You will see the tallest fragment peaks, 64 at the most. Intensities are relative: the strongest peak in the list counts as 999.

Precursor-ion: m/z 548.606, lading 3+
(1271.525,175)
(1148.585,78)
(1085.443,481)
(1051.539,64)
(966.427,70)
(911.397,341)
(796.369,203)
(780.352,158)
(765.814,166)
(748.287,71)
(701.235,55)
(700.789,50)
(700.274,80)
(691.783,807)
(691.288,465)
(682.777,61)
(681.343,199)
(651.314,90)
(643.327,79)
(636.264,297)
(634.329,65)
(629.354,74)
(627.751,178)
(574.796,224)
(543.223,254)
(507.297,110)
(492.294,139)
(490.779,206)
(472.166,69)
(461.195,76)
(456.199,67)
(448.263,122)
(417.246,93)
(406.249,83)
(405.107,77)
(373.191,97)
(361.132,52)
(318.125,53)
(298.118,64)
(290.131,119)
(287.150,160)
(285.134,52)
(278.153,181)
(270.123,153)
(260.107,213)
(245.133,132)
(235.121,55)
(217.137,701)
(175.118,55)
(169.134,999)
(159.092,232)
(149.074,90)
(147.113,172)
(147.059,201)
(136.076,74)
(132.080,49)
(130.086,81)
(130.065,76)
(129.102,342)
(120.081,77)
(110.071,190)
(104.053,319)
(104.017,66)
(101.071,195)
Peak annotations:
y1 175.12
y4 492.29
y5 629.35
y9 1051.54
y10 1148.59
y10++ 574.80
y11++ 643.33
immonium H 110.07
immonium F 120.08
immonium Y 136.08
Candidate peptides:
* NPFHPSTYAHFVAR	0.90
Modifications: none; Calculated mass: 1642.8005 Da; Share of listed intensity explained: 10%; Cleavages seen: 6 of 13; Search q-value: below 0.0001; Protein match: ErfK/YbiS/YcfS/YnhG family protein (Amuc_0820, B2UQB8); Residues: 45-58

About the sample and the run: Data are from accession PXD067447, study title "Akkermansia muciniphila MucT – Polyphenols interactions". The analysed material came from Akkermansia muciniphila ATCC BAA-835. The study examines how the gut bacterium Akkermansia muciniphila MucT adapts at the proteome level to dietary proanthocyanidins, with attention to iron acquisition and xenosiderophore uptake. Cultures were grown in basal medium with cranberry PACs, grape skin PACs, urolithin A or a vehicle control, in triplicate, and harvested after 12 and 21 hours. Conditions of this sample: strain: MucT (ATCC BAA-835); material: cells; medium: basal medium; treatment: vehicle control; time: 12 h. The peptides come from proteins digested with trypsin. Measured on Orbitrap Exploris 480 (HCD).